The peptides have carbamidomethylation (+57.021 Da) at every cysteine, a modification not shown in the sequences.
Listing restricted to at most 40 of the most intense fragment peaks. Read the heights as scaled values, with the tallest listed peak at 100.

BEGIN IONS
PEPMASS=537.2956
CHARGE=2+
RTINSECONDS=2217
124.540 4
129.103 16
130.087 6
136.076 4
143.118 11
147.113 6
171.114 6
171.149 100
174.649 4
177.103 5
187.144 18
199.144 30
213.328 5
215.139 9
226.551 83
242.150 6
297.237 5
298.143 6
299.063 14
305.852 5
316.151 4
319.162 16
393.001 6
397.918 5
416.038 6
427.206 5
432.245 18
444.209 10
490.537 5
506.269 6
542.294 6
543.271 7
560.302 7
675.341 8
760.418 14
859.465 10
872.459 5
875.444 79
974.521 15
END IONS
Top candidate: VVDSLQLGDK (0.99)
Mods: none
Molecular formula: C46H80N12O17
Monoisotopic mass: 1072.5764 Da
Precursor error: +0.2 ppm
Explained intensity: 62%
Cleavages seen: 7 of 9
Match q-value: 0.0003
Fragment assignments: y1-H2O 129.10 | y1-NH3 130.09 | internal LG-CO 143.12 | y1 147.11 | internal LG 171.11 | a2 171.15 | b2 199.14 | internal LQ 242.15 | internal DSL 316.15 | y3 319.16 | y4 432.25 | internal DSLQ 444.21 | y5-H2O 542.29 | y5-NH3 543.27 | y5 560.30 | y7 760.42 | y8 875.44 | y9 974.52

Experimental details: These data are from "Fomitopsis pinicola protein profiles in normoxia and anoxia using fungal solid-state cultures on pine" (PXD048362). Sample: Fomitopsis pinicola. Proteolysis was carried out with trypsin. Instrument: Orbitrap Exploris 480.